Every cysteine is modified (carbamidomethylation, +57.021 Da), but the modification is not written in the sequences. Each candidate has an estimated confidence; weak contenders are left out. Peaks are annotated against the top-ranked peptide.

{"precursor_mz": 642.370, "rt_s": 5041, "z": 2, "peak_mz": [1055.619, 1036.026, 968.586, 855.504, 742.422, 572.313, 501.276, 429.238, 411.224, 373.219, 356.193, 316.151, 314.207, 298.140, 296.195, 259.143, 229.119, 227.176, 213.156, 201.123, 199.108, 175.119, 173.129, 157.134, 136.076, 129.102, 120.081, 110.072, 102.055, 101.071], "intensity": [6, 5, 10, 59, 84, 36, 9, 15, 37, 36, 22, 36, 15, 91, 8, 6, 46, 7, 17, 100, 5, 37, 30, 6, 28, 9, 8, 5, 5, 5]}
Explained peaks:
  201.123 a2
  298.140 b3-H2O
  742.422 y7
  855.504 y8
  229.119 b2
  175.119 y1
  411.224 b4-H2O
  316.151 b3
  373.219 y3
  572.313 y5
  356.193 y3-NH3
  314.207 LSL internal
  429.238 b4
  968.586 y9
  501.276 y4
  296.195 LSL-H2O internal
  227.176 LL internal
  259.143 y2-NH3
  1055.619 y10
  199.108 PT internal
  101.071 imm. Q
Proposed peptide: DLSLLVAAQPTR
P(correct): 99%
Could also be: none close
Modifications: none
Chemical formula: C56H98N16O18
Order not shown by the fragments: D1-L2, V6-A7, P10-T11

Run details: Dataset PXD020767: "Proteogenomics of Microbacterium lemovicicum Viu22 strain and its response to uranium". organism=Microbacterium sp. LEw-1055. Peptides were produced with trypsin as the protease. The instrument in this experiment was Q Exactive HF.